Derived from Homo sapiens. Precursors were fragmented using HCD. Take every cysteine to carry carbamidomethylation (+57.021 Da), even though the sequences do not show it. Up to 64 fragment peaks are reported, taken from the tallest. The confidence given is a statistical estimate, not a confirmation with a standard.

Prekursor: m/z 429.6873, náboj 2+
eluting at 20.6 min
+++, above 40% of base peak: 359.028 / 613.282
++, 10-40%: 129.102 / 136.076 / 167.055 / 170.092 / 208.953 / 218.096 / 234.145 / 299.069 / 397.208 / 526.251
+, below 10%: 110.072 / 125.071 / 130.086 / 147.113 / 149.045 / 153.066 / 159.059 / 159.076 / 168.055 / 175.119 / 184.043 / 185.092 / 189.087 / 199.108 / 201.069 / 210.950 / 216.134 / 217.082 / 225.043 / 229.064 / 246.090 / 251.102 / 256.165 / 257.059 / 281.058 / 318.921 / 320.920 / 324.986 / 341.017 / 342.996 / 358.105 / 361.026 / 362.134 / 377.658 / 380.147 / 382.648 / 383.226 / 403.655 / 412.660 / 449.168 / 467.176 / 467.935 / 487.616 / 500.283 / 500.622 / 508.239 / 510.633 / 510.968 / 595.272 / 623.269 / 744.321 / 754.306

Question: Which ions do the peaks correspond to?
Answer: 147.113 [y1+], 234.145 [y2+], 397.208 [y3+], 526.251 [y4+], 613.282 [y5+], 744.321 [y6+], 246.090 [b2+], 129.102 [y1-H2O+], 130.086 [y1-NH3+], 216.134 [y2-H2O+], 508.239 [y4-H2O+], 595.272 [y5-H2O+], 229.064 [b2-NH3+], 218.096 [a2+], 362.134 [internal-SEY-H2O], 380.147 [internal-SEY], 467.176 [internal-SEYS], 136.076 [imm Y]

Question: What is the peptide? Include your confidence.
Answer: NMSEYSK
ID confidence: confident

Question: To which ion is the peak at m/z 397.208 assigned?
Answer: At m/z 397.208: y3+, corresponding to the last 3 residues (YSK), charge 1+.

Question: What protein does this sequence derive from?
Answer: Histone deacetylase 1 (HDAC1, Q13547), residues 83 to 89; number of other genes with the same peptide: 1.